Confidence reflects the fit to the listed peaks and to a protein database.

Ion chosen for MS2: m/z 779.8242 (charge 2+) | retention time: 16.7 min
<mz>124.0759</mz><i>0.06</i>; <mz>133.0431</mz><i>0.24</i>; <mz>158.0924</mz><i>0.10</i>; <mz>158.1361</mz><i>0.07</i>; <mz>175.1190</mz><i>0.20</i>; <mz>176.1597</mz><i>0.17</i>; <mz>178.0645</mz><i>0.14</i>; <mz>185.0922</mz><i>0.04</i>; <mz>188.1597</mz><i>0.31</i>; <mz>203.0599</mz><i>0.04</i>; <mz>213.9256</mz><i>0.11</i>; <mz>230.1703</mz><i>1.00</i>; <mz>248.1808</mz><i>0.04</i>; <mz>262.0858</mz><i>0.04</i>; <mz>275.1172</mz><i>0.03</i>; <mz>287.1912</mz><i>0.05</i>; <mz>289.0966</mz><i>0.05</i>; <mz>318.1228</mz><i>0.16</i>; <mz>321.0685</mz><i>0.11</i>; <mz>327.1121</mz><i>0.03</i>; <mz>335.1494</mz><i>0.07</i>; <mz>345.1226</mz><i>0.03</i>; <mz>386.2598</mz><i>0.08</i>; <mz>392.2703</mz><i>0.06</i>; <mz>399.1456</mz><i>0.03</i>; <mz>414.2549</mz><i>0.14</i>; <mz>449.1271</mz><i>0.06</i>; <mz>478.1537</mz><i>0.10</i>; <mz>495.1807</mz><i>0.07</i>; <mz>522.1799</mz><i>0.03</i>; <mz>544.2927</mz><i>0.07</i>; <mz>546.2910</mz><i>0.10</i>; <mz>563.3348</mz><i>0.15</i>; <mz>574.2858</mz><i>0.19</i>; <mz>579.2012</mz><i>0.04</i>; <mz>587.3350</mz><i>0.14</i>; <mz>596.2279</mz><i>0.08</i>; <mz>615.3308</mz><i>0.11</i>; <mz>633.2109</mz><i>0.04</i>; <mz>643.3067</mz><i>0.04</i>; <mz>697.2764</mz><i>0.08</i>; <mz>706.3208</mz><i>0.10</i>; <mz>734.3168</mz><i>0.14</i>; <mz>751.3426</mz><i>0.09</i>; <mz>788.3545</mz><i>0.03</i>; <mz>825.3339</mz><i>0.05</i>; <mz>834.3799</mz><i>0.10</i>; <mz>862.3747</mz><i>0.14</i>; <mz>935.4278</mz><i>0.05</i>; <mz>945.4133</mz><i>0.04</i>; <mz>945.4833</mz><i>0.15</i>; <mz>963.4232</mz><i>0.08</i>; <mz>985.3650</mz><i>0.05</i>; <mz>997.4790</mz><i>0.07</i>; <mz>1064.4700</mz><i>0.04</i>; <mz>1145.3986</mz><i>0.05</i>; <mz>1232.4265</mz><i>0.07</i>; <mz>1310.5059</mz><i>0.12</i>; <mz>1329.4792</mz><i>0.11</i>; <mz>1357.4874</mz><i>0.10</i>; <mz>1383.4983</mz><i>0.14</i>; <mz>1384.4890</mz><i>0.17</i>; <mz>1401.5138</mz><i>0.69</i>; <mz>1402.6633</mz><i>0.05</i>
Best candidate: [+229.1629]-PSC[+57.0215]C[+57.0215]QTTC[+57.0215]C[+57.0215]R
Conf.: 0.99
Elemental formula: C55[13C]4H100N19[15N]O21S4; Monoisotopic mass: 1557.6359 Da; Precursor mass error: -1.3 ppm; Cleavages seen: 9 of 9; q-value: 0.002; Observed mass: 1557.634 Da; Peptide ends: one end was not made by the enzyme
Peak identities:
133.0431  Imm-C(cam)
158.0924  y_1-NH3
175.1190  y_1
230.1703  tag ion
318.1228  y_2-NH3
335.1494  y_2
386.2598  a_2
414.2549  b_2
449.1271  C[+57.0215]C[+57.0215]Q internal
478.1537  y_3-NH3
495.1807  y_3
546.2910  a_3
574.2858  b_3
579.2012  y_4-NH3
596.2279  y_4
697.2764  y_5
706.3208  a_4
734.3168  b_4
825.3339  y_6
834.3799  a_5
862.3747  b_5
935.4278  a_6
945.4133  b_6-H2O
963.4232  b_6
985.3650  y_7
1064.4700  b_7
1145.3986  y_8
1232.4265  y_9

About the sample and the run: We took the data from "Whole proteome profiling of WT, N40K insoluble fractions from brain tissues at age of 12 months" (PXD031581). The sample analysed here came from Mus musculus. Recorded for this sample: run type: fraction series; material: hippocampus; time: 12 months of age; extract: RIPA-insoluble fraction (8 M urea, 2% SDS); tmt mix: wild type and N40K transgenic; fraction: 28. Cleaved with trypsin. Spectra were acquired by HCD fragmentation; the instrument was Q Exactive HF.